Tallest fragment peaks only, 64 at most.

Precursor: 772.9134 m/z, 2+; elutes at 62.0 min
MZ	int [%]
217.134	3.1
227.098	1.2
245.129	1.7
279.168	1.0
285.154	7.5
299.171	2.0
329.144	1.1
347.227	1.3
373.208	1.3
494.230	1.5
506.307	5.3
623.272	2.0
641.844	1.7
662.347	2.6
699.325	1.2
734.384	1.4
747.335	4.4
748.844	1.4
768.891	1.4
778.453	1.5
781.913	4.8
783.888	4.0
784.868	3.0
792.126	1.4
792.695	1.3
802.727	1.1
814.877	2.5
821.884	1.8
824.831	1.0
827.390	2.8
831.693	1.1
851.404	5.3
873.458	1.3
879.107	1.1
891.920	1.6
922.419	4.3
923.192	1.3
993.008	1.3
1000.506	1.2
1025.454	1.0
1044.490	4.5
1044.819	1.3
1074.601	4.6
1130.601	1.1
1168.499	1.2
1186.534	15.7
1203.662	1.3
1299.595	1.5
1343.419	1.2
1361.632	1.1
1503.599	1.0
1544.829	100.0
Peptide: LMPEGSELEIVSIK, highly likely
PTMs: none
Explained intensity: 51%
Bond coverage: 4 of 13
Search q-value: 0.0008
Protein match: Chromate reductase, Class I, flavoprotein (CPM_1414, A0A1N5VKK5)
Location: 33-46
Organism: Cuniculiplasma divulgatum
Precursor neutral mass: 1543.812 Da
Peak labels:
- 1544.829: precursor
- 1074.601: y10
- 217.134: a2
- 245.129: b2
- 641.844: y12-H2O^2
- 347.227: y3
- 1203.662: y11

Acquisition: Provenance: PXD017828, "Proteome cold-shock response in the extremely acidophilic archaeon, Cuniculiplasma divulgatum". The sample originates from Cuniculiplasma divulgatum. Sample details: strain: S5 (JCM 30642T); material: cells; medium: modified DSMZ medium 88. The proteins had been digested by trypsin.